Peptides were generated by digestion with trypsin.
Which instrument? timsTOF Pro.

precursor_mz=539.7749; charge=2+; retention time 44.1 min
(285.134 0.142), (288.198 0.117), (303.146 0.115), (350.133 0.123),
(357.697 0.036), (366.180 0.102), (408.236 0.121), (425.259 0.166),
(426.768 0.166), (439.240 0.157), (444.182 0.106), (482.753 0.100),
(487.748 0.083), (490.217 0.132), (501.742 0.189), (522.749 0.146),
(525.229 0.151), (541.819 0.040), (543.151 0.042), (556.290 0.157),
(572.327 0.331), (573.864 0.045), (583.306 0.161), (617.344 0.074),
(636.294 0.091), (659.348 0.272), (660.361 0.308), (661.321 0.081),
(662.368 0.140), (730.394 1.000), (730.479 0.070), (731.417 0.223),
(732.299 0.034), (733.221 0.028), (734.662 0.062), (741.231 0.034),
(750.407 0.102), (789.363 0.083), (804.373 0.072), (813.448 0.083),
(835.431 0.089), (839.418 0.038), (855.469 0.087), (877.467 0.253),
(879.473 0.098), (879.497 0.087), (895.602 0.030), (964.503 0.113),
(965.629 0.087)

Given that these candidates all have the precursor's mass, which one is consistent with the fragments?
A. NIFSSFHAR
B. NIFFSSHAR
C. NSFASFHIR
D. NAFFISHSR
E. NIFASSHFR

Best fit: C

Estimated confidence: firm
Interpreted peaks: 288.198 [y2+] | 408.236 [y3-NH3+] | 425.259 [y3+] | 439.240 [y7++] | 482.753 [y8++] | 572.327 [y4+] | 730.394 [y6+] | 877.467 [y7+] | 964.503 [y8+]